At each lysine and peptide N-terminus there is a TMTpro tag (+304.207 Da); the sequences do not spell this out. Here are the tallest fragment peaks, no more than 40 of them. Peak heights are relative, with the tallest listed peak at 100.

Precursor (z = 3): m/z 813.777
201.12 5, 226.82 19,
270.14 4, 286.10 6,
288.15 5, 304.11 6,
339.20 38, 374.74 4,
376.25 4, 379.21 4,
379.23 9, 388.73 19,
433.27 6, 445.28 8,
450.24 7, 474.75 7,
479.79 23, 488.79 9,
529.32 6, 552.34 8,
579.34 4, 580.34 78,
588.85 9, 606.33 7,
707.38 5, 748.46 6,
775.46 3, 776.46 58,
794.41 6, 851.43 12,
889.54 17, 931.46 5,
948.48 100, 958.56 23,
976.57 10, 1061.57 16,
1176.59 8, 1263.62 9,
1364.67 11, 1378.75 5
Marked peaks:
y3 379.21
y4 450.24
y6 606.33
y7 707.38
y8 794.41
y9 851.43
y10 948.48
y10^2+ 474.75
y11 1061.57
y12 1176.59
y13 1263.62
y14 1364.67
b1 376.25
b2 433.27
b3 580.34
b5 776.46
b6 889.54
b7 976.57
b11 1378.75
y10-NH3 931.46
b7-H2O 958.56
a3 552.34
a5 748.46
internal LS 201.12
internal SVT-H2O 270.14
internal TSD-H2O 286.10
internal SVT 288.15
internal TSD 304.11
Ranked matches:
* AGFPVLSVTSDLPGSTGVAGFR (confident)
Modified residues: only the fixed ones
Formula: C104[13C]7H176N26[15N]2O33
Calculated monoisotopic mass: 2438.3130 Da
Bonds covered: 17 of 21
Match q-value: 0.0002
Source protein: Transketolase-like pyrimidine-binding domain-containing protein (Bd3475, Q6MHR5)
Position in protein: 366-387
Taxon: Bdellovibrio bacteriovorus

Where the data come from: In terms of species, the sample is from Bdellovibrio bacteriovorus HD100. Recorded for this sample: strain: HD100 and K-12 MG1655; material: cell pellet; genotype: wild type; medium: Ca/HEPES buffer. Protein digestion was performed with trypsin. Data acquired on Orbitrap Fusion Lumos.